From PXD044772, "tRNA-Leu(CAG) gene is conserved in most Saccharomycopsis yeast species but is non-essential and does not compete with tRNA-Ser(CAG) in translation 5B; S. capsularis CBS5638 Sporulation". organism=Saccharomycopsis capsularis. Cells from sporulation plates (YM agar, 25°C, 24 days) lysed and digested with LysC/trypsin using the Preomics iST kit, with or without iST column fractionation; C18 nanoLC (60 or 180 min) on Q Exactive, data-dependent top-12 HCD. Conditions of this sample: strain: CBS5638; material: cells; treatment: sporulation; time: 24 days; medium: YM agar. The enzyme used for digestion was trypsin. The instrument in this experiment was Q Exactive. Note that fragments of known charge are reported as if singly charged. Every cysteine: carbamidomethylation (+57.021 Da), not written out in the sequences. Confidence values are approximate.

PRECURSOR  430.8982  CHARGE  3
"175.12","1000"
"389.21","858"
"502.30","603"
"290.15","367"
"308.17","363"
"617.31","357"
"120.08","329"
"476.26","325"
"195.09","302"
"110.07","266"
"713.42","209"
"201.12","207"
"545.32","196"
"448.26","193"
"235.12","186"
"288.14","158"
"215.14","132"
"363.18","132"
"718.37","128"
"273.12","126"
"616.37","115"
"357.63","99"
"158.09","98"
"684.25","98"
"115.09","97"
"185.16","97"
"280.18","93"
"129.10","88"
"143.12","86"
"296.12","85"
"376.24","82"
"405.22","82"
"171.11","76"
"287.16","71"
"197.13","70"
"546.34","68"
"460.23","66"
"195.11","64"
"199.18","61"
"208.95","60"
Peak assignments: 110.07 (imm. H), 143.12 (GI-CO internal), 158.09 (y1-NH3), 171.11 (GI internal), 175.12 (y1), 195.09 (HG internal), 195.11 (y3 2+), 235.12 (PH internal), 273.12 (y2-NH3), 287.16 (b6 2+), 288.14 (b3-H2O), 290.15 (y2), 308.17 (HGI internal), 363.18 (b4), 389.21 (y3), 405.22 (PHGI internal), 448.26 (a5), 476.26 (b5), 502.30 (y4), 718.37 (y6)
Ranked matches:
1. APHGIPTDLVDR - 0.99
PTMs: none; Monoisotopic mass: 1289.6728 Da; Mass error: -0.0 ppm; Intensity explained: 68%; Backbone bonds with an ion: 7 of 11; From protein: RuvB-like helicase (DASC09_033060, A0AAV5QMP4)